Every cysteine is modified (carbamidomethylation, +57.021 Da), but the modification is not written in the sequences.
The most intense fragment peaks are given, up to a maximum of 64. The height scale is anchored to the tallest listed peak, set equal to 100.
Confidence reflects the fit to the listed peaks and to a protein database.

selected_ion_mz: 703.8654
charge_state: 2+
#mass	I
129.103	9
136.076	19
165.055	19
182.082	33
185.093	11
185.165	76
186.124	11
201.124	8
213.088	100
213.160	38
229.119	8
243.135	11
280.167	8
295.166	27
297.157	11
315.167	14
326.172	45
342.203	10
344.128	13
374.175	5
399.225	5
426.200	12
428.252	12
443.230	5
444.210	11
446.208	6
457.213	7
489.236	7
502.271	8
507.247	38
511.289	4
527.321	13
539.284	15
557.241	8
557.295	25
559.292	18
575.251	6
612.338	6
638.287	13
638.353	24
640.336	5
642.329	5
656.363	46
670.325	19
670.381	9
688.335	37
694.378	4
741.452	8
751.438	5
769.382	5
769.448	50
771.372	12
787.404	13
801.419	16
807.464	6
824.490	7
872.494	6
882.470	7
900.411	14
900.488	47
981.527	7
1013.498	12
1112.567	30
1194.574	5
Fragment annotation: 182.08 is y1; 295.17 is y2; 507.25 is y4; 638.29 is y5; 1194.57 is y10; 213.16 is b2; 342.20 is b3; 399.23 is b4; 527.32 is b5; 656.36 is b6; 769.45 is b7; 900.49 is b8; 1112.57 is b10; 489.24 is y4-18; 638.35 is b6-18; 751.44 is b7-18; 882.47 is b8-18; 185.17 is a2; 741.45 is a7; 872.49 is a8; 185.09 is internal PD-28; 186.12 is internal GK; 201.12 is internal DL-28; 213.09 is internal PD; 229.12 is internal DL; 243.14 is internal LE; 297.16 is internal EGK-18; 315.17 is internal EGK; 326.17 is internal PDL; 344.13 is internal MPD; 374.18 is internal EIM; 428.25 is internal LEGK; 444.21 is internal EGKE; 457.21 is internal IMPD; 502.27 is internal KEIM; 136.08 is Y immonium
ID: VLEGKEIMPDLY
Confidence in the match: 99%
Molecular formula: C64H103N13O20S | Calculated mass: 1405.7163 Da | Backbone bonds with an ion: 9 of 11 | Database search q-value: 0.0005

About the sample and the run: The sample under study is from Caenorhabditis elegans. Sample conditions: strain: syp-4::ha(ie29); gfp::cosa-1(meIs8); genotype: HA-tagged SYP-4, GFP-tagged COSA-1; material: meiotic nuclei from germline; time: young adult (48 hours after L1); medium: peptone-enriched nematode growth medium with E. coli OP50; treatment: bait: anti-HA antibody (SYP-4::HA); extract: anti-HA immunoprecipitation, in-gel digestion. Proteolysis was carried out with chymotrypsin.